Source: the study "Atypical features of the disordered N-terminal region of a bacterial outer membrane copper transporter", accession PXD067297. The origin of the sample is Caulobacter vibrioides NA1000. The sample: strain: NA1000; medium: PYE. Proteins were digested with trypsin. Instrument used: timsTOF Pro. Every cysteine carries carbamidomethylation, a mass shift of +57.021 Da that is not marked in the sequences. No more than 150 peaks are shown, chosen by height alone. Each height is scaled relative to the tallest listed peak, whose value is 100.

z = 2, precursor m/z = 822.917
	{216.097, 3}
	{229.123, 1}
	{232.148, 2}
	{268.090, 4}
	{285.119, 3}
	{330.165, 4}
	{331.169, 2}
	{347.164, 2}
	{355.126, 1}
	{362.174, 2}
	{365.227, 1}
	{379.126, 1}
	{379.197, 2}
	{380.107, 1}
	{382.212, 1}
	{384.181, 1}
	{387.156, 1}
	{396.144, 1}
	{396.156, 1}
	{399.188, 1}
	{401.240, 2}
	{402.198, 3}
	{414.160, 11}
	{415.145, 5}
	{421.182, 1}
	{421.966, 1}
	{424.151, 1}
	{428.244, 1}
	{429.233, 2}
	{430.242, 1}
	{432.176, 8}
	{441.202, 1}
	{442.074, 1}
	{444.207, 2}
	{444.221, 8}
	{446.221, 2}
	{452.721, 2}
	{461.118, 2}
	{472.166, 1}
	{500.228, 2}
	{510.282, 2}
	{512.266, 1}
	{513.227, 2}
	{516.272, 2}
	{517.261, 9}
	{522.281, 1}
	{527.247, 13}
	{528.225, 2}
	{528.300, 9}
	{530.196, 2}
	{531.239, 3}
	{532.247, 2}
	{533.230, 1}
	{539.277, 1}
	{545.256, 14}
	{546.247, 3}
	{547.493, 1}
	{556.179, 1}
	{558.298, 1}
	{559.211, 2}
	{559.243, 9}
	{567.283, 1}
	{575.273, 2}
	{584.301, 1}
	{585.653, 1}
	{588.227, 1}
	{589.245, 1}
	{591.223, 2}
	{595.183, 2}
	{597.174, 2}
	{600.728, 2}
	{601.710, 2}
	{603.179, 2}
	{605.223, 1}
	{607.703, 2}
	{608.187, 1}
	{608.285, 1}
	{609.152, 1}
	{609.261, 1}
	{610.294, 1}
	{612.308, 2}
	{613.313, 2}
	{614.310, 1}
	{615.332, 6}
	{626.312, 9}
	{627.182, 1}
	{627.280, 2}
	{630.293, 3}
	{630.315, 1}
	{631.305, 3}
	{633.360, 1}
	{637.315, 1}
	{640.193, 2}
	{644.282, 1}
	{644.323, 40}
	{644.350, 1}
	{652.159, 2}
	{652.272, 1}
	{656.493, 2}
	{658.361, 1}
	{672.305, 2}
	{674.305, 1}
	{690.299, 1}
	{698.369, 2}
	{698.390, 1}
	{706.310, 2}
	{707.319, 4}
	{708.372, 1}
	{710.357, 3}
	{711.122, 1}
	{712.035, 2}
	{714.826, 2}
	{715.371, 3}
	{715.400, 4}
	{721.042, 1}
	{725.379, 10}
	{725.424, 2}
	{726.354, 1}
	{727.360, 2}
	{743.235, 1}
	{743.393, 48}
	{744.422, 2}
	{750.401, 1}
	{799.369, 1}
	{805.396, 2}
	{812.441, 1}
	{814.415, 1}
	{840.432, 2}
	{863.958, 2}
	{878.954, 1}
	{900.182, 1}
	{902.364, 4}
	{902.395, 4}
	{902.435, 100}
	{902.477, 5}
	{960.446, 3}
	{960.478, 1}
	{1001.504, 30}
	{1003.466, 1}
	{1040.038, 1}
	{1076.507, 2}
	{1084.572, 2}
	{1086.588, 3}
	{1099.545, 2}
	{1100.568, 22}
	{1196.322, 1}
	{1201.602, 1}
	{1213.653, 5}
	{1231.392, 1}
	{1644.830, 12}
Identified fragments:
216.10	b2
285.12	b3-H2O
330.17	int(SEI)
347.16	y3
414.16	b4-H2O
415.15	b4-NH3
429.23	int(SEIV)
432.18	b4
444.22	y4
517.26	a5
527.25	b5-H2O
528.23	b5-NH3
545.26	b5
559.24	y5
626.31	b6-H2O
644.32	b6
706.31	y6
715.37	y13²⁺
715.40	a7
725.38	b7-H2O
726.35	b7-NH3
743.39	b7
805.40	y7
814.42	p-NH3²⁺
840.43	b8
902.44	y8
1001.50	y9
1086.59	b10
1100.57	y10
1201.60	b11
1213.65	y11
1644.83	p
Best candidate: SQSEIVVPVFDPDGR (prob. 99%)
Mods: none | Molecular formula: C72H113N19O25 | Theoretical neutral mass: 1643.8155 Da | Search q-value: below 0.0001 | From protein: GAF domain-containing protein (CCNA_02362, A0A0H3CA94) | Taxon: Caulobacter vibrioides | Observed mass: 1643.819 Da | Order taken from the database: S1-Q2, S3-E4, D13-R15